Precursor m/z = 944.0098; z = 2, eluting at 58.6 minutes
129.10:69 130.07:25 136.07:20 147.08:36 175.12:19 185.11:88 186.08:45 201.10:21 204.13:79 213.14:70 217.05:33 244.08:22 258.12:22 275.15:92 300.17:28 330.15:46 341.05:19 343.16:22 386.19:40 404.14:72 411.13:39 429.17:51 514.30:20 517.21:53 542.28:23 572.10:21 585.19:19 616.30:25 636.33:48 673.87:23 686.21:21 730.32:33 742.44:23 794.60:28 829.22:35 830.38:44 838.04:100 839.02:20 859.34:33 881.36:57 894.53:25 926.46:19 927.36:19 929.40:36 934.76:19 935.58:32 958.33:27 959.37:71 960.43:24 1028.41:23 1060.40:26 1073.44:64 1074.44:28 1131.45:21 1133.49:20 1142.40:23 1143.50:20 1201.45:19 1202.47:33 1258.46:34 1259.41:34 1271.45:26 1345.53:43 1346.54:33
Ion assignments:
147.08 y_1 +K
204.13 y_2 +G
275.15 y_3 +A
404.14 y_4 +E
517.21 y_5 +I
616.30 y_6 +V
859.34 y_8 +NE
958.33 y_9 +V
1073.44 y_10 +D
1201.45 y_11 +K
1258.46 y_12 +G
1345.53 y_13 +S
730.32 y_14++ +L
794.60 y_15++ +E
838.04 y_16++ +S
894.53 y_17++ +I
213.14 b_2 +VI
300.17 b_3 +S
429.17 b_4 +E
542.28 b_5 +L
686.21 b_7 +SG
929.40 b_9 +KD
1028.41 b_10 +V
1142.40 b_11 +N
1271.45 b_12 +E
636.33 b_12++
742.44 b_14++ +VI
129.10 y_1-H2O
258.12 y_3-NH3
411.13 b_4-H2O
185.11 a_2
514.30 a_5
934.76 precursor-H2O++
1074.44 y_10 isotope
1143.50 b_11 isotope
1259.41 y_12 isotope
1346.54 y_13 isotope
Top hit: VISELSGKDVNEVIEAGK
Estimated probability: 99%
Elemental formula: C81H139N21O30 | Precursor mass error: +2.8 ppm | Matched intensity: 65% | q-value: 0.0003 | Precursor neutral mass: 1886.005 Da

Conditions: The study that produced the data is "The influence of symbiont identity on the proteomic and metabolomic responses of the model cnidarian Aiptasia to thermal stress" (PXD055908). The biological source of the sample is Exaiptasia diaphana. Protease for the digest: trypsin. The fragmentation method was HCD, and the measurements were made on Orbitrap Fusion Lumos. Expect fragment mass errors of up to 0.5 m/z.